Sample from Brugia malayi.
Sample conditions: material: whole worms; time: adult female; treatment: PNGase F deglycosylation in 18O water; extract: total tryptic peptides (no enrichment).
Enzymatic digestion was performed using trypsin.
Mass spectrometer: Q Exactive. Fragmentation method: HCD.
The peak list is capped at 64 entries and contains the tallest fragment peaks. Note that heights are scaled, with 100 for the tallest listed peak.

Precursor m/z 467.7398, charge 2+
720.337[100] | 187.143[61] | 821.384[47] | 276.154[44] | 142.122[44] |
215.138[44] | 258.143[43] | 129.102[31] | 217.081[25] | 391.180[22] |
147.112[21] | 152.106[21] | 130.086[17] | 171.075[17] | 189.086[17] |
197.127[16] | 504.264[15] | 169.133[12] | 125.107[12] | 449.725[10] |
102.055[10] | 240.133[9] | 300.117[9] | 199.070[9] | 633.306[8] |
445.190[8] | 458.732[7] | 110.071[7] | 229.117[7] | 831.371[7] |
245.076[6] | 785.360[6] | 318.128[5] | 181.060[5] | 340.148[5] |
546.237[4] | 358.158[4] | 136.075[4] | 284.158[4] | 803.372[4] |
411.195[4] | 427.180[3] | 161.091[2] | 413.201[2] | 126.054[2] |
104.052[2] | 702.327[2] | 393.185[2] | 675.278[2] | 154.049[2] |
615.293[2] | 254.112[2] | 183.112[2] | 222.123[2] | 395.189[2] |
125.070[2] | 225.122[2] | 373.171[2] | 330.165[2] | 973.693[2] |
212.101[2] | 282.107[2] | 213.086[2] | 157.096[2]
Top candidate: LTSEIDEK 99%
Modified residues: none | Chemical formula: C39H67N9O17 | Mass error: -0.5 ppm | Intensity explained: 78% | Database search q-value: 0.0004 | Taxon: Brugia malayi
Fragment matches: immonium E (102.055) | y1-H2O+ (129.102) | y1-NH3+ (130.086) | y1+ (147.112) | internal TS-CO (161.091) | internal TS-H2O (171.075) | a2+ (187.143) | internal TS (189.086) | b2-H2O+ (197.127) | internal SE-H2O (199.070) | b2+ (215.138) | internal SE (217.081) | internal ID (229.117) | internal DE (245.076) | y2-H2O+ (258.143) | y2+ (276.154) | b3-H2O+ (284.158) | internal TSE-H2O (300.117) | internal TSE (318.128) | internal SEI (330.165) | internal EID-H2O (340.148) | internal EID (358.158) | y3-H2O+ (373.171) | y3+ (391.180) | y7++ (411.195) | b4-H2O+ (413.201) | internal SEID (445.190) | p-H2O++ (458.732) | y4+ (504.264) | y5-H2O+ (615.293) | y5+ (633.306) | y6-H2O+ (702.327) | y6+ (720.337) | y7-H2O+ (803.372) | y7+ (821.384)